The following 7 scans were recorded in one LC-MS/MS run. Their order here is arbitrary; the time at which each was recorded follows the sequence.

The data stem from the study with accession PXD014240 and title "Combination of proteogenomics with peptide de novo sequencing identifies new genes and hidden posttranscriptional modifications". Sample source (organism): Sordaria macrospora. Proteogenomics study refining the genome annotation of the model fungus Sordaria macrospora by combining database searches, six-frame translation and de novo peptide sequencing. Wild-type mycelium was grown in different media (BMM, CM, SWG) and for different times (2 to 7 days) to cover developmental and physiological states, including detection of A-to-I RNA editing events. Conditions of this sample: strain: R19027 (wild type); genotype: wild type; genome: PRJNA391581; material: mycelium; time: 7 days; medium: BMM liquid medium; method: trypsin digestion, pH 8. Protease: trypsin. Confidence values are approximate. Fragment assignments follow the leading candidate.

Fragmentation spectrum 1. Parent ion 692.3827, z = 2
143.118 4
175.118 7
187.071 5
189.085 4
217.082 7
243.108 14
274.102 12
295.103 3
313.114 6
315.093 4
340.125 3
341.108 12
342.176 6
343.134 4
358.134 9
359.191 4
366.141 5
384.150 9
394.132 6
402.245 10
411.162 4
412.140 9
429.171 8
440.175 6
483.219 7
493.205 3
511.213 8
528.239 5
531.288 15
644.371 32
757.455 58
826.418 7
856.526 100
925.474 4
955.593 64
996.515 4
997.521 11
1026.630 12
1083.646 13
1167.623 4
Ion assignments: 175.118 (y1); 402.245 (y3); 531.288 (y4); 644.371 (y5); 757.455 (y6); 856.526 (y7); 955.593 (y8); 1026.630 (y9); 1083.646 (y10); 187.071 (b2); 358.134 (b4); 429.171 (b5); 528.239 (b6); 340.125 (b4-H2O); 341.108 (b4-NH3); 411.162 (b5-H2O); 412.140 (b5-NH3); 511.213 (b6-NH3); 243.108 (int(NGA)); 342.176 (int(NGAV))
Leading candidate: ADNGAVVLLENLR (confident)
RT: 69.3 min

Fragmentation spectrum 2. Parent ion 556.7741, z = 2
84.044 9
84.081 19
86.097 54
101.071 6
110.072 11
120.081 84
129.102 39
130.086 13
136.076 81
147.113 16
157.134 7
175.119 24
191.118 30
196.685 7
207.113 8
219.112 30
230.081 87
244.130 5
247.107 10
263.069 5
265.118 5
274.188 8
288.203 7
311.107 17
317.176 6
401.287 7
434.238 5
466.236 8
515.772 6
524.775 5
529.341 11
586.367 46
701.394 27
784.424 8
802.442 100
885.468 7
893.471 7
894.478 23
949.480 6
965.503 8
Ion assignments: 175.119 (y1); 288.203 (y2); 401.287 (y3); 529.341 (y4); 586.367 (y5); 701.394 (y6); 802.442 (y7); 949.480 (y8); 311.107 (b2); 784.424 (y7-H2O); 466.236 (y8-H2O(2+)); 247.107 (b2-CH4SO); 524.775 (p-CH4SO(2+)); 84.044 (Q-NH3 immonium); 86.097 (L/I immonium); 101.071 (Q immonium); 136.076 (Y immonium)
Leading candidate: YM[+15.9949]TDGQLLR (confident)
RT: 28.5 min

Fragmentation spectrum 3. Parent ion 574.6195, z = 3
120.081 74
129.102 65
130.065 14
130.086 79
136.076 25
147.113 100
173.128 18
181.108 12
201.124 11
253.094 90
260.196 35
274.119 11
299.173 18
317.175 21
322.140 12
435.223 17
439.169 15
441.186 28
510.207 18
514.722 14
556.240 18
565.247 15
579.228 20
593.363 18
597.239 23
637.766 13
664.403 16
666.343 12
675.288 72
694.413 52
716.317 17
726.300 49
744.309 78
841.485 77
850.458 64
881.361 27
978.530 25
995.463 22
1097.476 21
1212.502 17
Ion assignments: 147.113 (y1); 260.196 (y2); 593.363 (y5); 694.413 (y6); 841.485 (y7); 978.530 (y8); 253.094 (b2); 439.169 (b3); 510.207 (b4); 597.239 (b5); 744.309 (b6); 881.361 (b7); 441.186 (b7(2+)); 514.722 (b8(2+)); 565.247 (b9(2+)); 675.288 (b11(2+)); 129.102 (y1-H2O); 130.086 (y1-NH3); 579.228 (b5-H2O); 726.300 (b6-H2O); 556.240 (b9-H2O(2+)); 637.766 (b10-H2O(2+)); 716.317 (a6); 322.140 (int(TYG)); 435.223 (int(TYGL)); 120.081 (F immonium); 136.076 (Y immonium)
Leading candidate: HDWASFHFTYGLIK (confident)
RT: 62.3 min

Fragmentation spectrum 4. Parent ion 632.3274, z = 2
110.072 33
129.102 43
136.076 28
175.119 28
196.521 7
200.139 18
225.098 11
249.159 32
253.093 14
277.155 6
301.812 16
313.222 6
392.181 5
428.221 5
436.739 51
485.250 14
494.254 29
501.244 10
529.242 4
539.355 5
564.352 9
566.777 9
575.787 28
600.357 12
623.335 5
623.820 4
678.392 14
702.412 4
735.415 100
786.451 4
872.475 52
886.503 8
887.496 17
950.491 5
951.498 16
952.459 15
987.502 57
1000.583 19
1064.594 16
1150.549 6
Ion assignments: 175.119 (y1); 564.352 (y4); 678.392 (y5); 735.415 (y6); 872.475 (y7); 436.739 (y7(2+)); 987.502 (y8); 494.254 (y8(2+)); 575.787 (y9(2+)); 277.155 (b2); 392.181 (b3); 529.242 (b4); 485.250 (y8-H2O(2+)); 566.777 (y9-H2O(2+)); 249.159 (a2); 501.244 (a4); 623.820 (p-NH3(2+)); 225.098 (int(DH-CO)); 253.093 (int(DH)); 110.072 (H immonium); 136.076 (Y immonium)
Leading candidate: LYDHGNYLLR (confident)
RT: 31.5 min

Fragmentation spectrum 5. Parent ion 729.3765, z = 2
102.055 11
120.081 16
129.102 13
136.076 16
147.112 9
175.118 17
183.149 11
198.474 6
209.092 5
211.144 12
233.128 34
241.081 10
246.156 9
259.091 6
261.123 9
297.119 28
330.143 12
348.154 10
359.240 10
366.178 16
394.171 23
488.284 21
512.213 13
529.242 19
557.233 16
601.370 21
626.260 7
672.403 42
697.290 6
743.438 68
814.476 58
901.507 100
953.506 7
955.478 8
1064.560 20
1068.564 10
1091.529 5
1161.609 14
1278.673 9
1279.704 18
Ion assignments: 175.118 (y1); 246.156 (y2); 359.240 (y3); 488.284 (y4); 601.370 (y5); 672.403 (y6); 743.438 (y7); 814.476 (y8); 901.507 (y9); 1064.560 (y10); 297.119 (b3); 394.171 (b4); 557.233 (b5); 626.260 (b6-H2O); 697.290 (b7-H2O); 366.178 (a4); 529.242 (a5); 233.128 (int(PY-CO)); 261.123 (int(PY)); 330.143 (int(PYS-H2O)); 348.154 (int(PYS)); 102.055 (E immonium); 136.076 (Y immonium)
Leading candidate: [-17.0265]-QANPYSAAALELAR (confident)
RT: 75.6 min

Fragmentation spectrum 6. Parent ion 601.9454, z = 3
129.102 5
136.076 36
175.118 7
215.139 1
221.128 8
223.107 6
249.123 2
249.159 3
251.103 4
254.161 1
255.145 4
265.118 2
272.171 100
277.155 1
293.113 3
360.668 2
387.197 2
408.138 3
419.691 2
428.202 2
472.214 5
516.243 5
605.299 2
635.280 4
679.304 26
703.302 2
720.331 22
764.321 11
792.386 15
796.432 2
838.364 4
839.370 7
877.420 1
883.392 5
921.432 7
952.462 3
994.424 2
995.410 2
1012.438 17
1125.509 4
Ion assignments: 175.118 (y1); 272.171 (y2); 387.197 (y3); 516.243 (y4); 679.304 (y5); 792.386 (y6); 921.432 (y7); 249.123 (b2); 605.299 (b6); 720.331 (b7); 360.668 (b7(2+)); 883.392 (b8); 1012.438 (b9); 1125.509 (b10); 254.161 (y2-H2O); 255.145 (y2-NH3); 703.302 (b7-NH3); 994.424 (b9-H2O); 995.410 (b9-NH3); 221.128 (a2); 249.159 (int(IY-CO)); 265.118 (int(YE-CO)); 277.155 (int(IY)); 293.113 (int(YE)); 408.138 (int(DYE)); 136.076 (Y immonium)
Leading candidate: TFKGGNDYEIYEDPR (confident)
RT: 33.3 min

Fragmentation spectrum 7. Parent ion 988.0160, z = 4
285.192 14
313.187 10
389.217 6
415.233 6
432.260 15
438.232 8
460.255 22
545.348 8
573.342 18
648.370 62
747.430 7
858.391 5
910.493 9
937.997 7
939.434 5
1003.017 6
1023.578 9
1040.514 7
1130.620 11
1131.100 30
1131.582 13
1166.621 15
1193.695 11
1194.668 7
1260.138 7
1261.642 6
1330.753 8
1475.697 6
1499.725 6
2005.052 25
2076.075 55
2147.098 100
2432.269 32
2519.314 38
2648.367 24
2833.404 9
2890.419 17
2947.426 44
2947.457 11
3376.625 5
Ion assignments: 438.232 (y4); 648.370 (y6); 747.430 (y7); 910.493 (y8); 1023.578 (y9); 1193.695 (y11); 1330.753 (y12); 2005.052 (y18); 1003.017 (y18(2+)); 2147.098 (y20); 1130.620 (y21(2+)); 2432.269 (y23); 2519.314 (y24); 1260.138 (y24(2+)); 2648.367 (y25); 2833.404 (y27); 2890.419 (y28); 2947.457 (y29); 313.187 (b4); 460.255 (b5); 573.342 (b6); 2076.075 (b23); 1499.725 (b17-H2O); 285.192 (a4); 432.260 (a5); 389.217 (int(AGLF))
Leading candidate: AAGLFISTAGLGGGQESTAIAAMSTFAHHGIIYVPLGYAK (confident)
RT: 97.7 min